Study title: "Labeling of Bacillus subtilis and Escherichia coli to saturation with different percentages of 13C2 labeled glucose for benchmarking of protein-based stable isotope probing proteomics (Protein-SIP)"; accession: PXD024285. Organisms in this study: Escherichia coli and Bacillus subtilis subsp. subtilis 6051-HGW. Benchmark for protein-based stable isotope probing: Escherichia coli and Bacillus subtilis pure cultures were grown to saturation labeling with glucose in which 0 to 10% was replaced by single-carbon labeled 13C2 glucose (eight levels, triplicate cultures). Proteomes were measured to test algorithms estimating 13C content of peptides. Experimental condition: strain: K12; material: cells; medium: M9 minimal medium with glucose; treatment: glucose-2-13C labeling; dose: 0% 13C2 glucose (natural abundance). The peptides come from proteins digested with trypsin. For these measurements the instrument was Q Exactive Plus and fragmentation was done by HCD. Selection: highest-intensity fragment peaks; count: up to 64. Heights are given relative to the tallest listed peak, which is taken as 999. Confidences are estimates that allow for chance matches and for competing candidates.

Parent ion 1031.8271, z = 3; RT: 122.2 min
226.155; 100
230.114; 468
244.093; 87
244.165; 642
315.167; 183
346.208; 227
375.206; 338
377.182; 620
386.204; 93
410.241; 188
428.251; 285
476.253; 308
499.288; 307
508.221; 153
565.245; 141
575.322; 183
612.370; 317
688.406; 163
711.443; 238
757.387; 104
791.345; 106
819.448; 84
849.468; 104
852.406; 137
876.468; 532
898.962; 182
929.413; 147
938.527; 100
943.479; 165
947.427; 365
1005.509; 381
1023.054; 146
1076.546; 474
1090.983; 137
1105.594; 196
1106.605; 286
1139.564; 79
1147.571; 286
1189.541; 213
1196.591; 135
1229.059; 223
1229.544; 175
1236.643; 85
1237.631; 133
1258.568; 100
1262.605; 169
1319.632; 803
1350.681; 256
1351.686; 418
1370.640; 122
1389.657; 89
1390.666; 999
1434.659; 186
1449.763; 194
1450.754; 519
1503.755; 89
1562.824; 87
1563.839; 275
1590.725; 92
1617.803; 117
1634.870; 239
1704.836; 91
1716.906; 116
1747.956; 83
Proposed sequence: TQFMGPEGVGNASLSNIAGDAAEGMLVTMPK - firm
Modified residues: none; Formula: C131H213N35O45S3; Calculated mass: 3092.4617 Da; Backbone bonds with an ion: 21 of 30; Source protein: Leucine-specific-binding protein (livK, P04816); Position in protein: 243-273; Organism: Escherichia coli; Observed mass: 3092.459 Da; Residues whose order the peaks leave open: T1-Q2, P6-E7, G8-V9, G10-L14, D20-A21, P30-K31
Annotation: {"226.155": "y2-H2O+", "230.114": "b2+", "244.093": "internal AGD", "244.165": "y2+", "315.167": "internal LSN", "375.206": "y3+", "377.182": "b3+", "386.204": "internal NASL", "428.251": "internal LSNI", "476.253": "y4+", "508.221": "b4+", "565.245": "b5+", "575.322": "y5+", "688.406": "y6+", "791.345": "b7+", "819.448": "y7+", "876.468": "y8+", "929.413": "b9-H2O+", "947.427": "b9+", "1005.509": "y9+", "1076.546": "y10+", "1262.605": "y12+", "1319.632": "y13+", "1389.657": "b14+", "1390.666": "y14+", "1503.755": "y15+", "1590.725": "b16+", "1617.803": "y16+", "1704.836": "y17+"}